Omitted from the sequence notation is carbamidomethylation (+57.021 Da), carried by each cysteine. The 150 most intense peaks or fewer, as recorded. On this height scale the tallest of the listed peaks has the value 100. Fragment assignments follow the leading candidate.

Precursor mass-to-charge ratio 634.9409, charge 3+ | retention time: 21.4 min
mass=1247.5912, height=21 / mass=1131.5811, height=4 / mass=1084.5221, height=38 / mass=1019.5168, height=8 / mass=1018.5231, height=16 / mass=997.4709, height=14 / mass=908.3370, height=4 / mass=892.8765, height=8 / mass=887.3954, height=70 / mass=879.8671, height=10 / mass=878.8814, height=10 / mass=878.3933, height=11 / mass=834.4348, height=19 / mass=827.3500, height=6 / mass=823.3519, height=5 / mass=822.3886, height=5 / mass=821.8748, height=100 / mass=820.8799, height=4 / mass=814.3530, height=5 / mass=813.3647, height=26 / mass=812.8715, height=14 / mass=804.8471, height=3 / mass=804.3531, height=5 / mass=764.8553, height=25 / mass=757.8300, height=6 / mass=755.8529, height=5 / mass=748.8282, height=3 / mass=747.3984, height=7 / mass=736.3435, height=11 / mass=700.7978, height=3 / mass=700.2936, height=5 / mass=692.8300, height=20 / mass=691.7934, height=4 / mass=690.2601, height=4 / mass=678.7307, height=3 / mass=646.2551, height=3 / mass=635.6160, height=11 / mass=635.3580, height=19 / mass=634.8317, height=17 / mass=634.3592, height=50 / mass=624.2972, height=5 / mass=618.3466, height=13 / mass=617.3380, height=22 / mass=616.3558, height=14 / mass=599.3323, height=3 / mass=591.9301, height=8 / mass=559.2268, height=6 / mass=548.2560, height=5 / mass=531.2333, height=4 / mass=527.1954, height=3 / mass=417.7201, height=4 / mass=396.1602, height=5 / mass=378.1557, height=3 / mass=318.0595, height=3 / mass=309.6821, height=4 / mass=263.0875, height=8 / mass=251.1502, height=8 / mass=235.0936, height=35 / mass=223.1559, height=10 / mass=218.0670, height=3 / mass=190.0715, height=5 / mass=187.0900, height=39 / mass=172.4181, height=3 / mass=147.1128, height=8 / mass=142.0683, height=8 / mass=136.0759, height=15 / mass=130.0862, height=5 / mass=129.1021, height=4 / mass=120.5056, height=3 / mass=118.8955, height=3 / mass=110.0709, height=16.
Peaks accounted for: none
What it could be: unidentified

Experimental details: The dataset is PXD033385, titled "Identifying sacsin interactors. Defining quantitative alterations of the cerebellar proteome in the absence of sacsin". Species listed for the study: Homo sapiens and Mus musculus. Sample conditions: strain: C57BL/6; material: cerebellum; genotype: Sacs knockout; extract: whole tissue lysate (8 M urea); method: Orbitrap Exploris 480. Protease for the digest: trypsin. The method of fragmentation was HCD.